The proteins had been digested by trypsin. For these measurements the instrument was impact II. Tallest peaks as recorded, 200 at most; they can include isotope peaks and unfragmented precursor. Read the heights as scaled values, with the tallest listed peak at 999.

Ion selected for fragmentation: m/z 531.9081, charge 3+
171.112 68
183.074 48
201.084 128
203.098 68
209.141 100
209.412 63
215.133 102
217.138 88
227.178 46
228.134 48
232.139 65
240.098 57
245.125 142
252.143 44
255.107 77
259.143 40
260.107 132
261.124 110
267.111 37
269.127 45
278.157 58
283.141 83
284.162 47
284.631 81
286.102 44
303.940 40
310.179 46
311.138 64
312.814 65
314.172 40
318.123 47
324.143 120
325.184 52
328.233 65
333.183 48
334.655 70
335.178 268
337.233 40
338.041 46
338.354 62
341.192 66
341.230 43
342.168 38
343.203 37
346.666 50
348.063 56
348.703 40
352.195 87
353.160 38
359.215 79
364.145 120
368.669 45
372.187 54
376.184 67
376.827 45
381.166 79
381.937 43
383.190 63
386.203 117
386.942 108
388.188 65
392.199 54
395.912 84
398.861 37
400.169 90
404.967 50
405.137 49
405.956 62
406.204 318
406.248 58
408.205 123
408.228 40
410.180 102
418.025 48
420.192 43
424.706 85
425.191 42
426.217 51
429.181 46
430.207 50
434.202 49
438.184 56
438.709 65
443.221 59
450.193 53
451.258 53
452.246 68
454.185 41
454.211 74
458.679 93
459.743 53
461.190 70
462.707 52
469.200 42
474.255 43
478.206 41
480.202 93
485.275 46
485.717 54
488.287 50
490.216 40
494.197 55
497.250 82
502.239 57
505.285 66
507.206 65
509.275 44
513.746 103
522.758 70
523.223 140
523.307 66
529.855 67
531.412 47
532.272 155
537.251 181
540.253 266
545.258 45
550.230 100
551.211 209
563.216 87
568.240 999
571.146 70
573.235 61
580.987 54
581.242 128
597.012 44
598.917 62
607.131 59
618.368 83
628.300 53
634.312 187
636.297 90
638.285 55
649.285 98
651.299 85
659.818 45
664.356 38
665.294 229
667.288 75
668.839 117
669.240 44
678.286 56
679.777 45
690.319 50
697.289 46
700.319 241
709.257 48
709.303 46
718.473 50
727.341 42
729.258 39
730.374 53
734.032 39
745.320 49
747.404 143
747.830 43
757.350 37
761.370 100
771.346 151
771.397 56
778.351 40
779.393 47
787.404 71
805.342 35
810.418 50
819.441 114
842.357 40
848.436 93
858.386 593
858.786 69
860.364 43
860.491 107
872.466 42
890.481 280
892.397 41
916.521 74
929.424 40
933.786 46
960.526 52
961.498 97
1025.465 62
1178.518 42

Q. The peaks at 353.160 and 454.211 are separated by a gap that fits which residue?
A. The gap comes to 101.051. The residue that fits is threonine (T), residue mass 101.048.

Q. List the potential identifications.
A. SAHGTNPASAYMAGMK 0.99

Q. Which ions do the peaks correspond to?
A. int. MAG 260.107, y2-NH3 261.124, y5++ 269.127, y2 278.157, int. NPA 283.141, b6++ 284.631, b7-H2O++ 324.143, y3 335.178, b4 353.160, b8++ 368.669, y4 406.204, int. HGTN 410.180, b10-H2O++ 438.709, b5 454.211, y10++ 513.746, y5 537.251, a6 540.253, b6-H2O 550.230, b6-NH3 551.211, b6 568.240, b7 665.294, y6 700.319, y15-NH3++ 745.320, y7 771.346, y8 858.386, y9 929.424

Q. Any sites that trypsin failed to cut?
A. The peptide contains none.